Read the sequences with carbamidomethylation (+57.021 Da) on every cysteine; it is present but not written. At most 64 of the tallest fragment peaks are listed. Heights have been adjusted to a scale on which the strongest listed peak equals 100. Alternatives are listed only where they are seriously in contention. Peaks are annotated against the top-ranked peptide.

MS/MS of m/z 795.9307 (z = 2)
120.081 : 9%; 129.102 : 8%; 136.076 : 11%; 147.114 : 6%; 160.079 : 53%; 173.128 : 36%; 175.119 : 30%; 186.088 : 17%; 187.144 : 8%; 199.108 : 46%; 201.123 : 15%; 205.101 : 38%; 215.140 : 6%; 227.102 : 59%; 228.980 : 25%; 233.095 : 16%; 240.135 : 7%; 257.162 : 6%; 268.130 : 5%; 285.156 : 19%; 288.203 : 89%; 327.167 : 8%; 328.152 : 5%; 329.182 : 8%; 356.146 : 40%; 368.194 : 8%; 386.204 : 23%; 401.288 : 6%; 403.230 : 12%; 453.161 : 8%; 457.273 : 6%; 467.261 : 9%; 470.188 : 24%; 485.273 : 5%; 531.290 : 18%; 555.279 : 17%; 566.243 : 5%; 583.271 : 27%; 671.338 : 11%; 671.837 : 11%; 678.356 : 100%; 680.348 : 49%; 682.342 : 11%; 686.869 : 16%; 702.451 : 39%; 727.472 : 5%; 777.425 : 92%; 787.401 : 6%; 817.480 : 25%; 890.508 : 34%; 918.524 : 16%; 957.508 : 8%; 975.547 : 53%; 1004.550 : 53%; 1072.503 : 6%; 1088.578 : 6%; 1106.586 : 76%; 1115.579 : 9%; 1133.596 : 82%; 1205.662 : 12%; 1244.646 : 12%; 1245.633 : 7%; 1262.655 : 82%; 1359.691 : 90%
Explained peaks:
175.12: y1+
288.20: y2+
401.29: y3+
702.45: y6+
817.48: y7+
918.52: y8+
975.55: y9+
1106.59: y10+
1205.66: y11+
201.12: b2+
329.18: b3+
386.20: b4+
485.27: b5+
1088.58: y10-H2O+
686.87: y13-H2O++
368.19: b4-H2O+
467.26: b5-H2O+
173.13: a2+
285.16: int QGV
Best match: SIQGVMGTN[+0.9840]STIILR
Assignment confidence: near certain, 99%
Molecular formula: C67H119N19O23S | Cleavages seen: 11 of 14 | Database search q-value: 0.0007 | Measured neutral mass: 1589.847 Da | Order not shown by the fragments: S1-I2, S10-I12

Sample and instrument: Sample details: organism: Metallosphaera javensis; material: whole cells; treatment: none (host monoculture). Protein digestion was performed with trypsin. The measurements used Orbitrap Exploris 480 as the mass spectrometer and HCD for fragmentation.